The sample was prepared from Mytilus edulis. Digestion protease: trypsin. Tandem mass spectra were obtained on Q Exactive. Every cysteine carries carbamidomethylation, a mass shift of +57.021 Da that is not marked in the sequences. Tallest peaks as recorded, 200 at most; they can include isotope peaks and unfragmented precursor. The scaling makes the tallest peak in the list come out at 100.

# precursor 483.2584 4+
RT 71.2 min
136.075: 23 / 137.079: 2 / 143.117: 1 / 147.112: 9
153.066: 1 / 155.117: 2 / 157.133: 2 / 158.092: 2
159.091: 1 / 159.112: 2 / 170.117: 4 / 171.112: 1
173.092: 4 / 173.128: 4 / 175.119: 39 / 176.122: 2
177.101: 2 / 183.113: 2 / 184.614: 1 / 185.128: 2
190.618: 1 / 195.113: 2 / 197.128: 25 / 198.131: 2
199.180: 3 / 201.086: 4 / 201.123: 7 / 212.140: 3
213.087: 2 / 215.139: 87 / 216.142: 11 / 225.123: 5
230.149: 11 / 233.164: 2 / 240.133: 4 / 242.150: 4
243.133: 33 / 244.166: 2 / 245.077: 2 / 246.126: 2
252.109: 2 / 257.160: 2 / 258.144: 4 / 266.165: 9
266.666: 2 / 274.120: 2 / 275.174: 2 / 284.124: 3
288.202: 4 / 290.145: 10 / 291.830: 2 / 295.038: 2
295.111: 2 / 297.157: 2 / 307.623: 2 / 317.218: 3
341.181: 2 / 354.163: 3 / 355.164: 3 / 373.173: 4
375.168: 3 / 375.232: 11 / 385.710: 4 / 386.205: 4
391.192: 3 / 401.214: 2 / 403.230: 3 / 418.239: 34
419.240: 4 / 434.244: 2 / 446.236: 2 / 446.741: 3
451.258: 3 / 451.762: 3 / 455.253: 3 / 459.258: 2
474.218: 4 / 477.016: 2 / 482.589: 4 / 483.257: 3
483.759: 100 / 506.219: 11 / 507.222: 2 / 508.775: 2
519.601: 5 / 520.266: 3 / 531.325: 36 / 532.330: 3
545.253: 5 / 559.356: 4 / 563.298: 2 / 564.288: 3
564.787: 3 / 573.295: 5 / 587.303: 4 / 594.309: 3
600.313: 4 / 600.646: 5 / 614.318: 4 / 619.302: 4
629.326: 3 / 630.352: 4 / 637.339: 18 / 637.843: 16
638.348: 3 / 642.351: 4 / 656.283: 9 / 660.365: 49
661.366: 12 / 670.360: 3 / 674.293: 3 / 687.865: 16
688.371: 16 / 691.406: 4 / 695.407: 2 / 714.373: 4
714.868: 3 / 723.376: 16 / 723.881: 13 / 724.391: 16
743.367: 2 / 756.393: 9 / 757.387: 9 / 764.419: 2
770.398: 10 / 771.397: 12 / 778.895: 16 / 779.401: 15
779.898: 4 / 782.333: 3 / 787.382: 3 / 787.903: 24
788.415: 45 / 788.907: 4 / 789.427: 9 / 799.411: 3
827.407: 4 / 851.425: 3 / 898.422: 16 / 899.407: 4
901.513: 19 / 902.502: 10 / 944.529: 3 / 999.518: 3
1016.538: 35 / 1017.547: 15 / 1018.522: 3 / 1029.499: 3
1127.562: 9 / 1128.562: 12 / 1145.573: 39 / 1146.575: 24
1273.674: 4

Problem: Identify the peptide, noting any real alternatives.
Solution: IEIEATKEDLQEIKDR - 99%

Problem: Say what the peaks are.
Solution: 158.092 is y1-NH3, 173.092 is int. AT, 175.119 is y1, 176.122 is y1 isotope, 201.086 is int. EA, 212.140 is int. TK-H2O, 215.139 is a2, 216.142 is a2 isotope, 225.123 is b2-H2O, 230.149 is int. TK, 240.133 is int. KE-H2O, 242.150 is int. LQ, 243.133 is b2, 245.077 is int. ED, 257.160 is y4-H2O++, 258.144 is int. KE, 266.165 is y4++, 266.666 is y4++ isotope, 290.145 is y2, 373.173 is int. KED, 385.710 is y6-H2O++, 386.205 is y6-NH3++, 401.214 is y3-NH3, 418.239 is y3, 419.240 is y3 isotope, 451.258 is y7++, 451.762 is y7++ isotope, 474.218 is int. TKED, 483.257 is prec++++, 508.775 is y8++, 531.325 is y4, 532.330 is y4 isotope, 563.298 is y14+++, 564.288 is y9-H2O++, 564.787 is y9-H2O++ isotope, 573.295 is y9++, 637.339 is y10++, 637.843 is y10++ isotope, 638.348 is y10++ 2nd isotope, 642.351 is y5-H2O, 660.365 is y5, 661.366 is y5 isotope, 687.865 is y11++, 688.371 is y11++ isotope, 714.373 is y12-H2O++, 723.376 is y12++, 723.881 is y12++ isotope, 771.397 is y6-NH3, 778.895 is y13-H2O++, 779.401 is y13-H2O++ isotope, 779.898 is y13-H2O++ 2nd isotope, 787.903 is y13++, 788.415 is y6, 901.513 is y7, 999.518 is y8-NH3, 1016.538 is y8, 1017.547 is y8 isotope, 1029.499 is b9, 1127.562 is y9-H2O, 1128.562 is y9-NH3, 1145.573 is y9, 1146.575 is y9 isotope, 1273.674 is y10

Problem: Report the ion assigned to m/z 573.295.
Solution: The ion at m/z 573.295 is y9++, corresponding to the last 9 residues (EDLQEIKDR), charge 2+.